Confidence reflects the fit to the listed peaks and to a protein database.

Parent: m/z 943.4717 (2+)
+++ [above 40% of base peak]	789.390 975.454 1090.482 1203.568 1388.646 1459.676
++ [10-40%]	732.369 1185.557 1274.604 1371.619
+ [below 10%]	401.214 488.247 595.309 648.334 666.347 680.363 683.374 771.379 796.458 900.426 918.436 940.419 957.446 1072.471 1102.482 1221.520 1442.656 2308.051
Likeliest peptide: IVDVANALDGEGPFSPER
Assignment confidence: 0.99
Modified residues: none; Error: +3.8 ppm; Species: Clostridioides difficile; Measured neutral mass: 1884.929 Da; Order taken from the database: I1-V4, P13-F14, P16-R18
Marked peaks:
401.214  y3
488.247  y4
595.309  b6-NH3
666.347  b7-NH3
683.374  b7
732.369  y6
771.379  y7-H2O
789.390  y7
796.458  b8
900.426  y8-H2O
918.436  y8
957.446  y9-H2O
975.454  y9
1072.471  y10-H2O
1090.482  y10
1185.557  y11-H2O
1203.568  y11
1274.604  y12
1371.619  y13-NH3
1388.646  y13
1442.656  y14-NH3
1459.676  y14

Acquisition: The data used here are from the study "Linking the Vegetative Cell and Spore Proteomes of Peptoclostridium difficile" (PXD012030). Source organism: Clostridioides difficile 630. The sample: strain: 630; method: 15N metabolic labelling; ZIC-HILIC fractionation; nanoLC FT-ICR MS/MS. Cleaved with trypsin.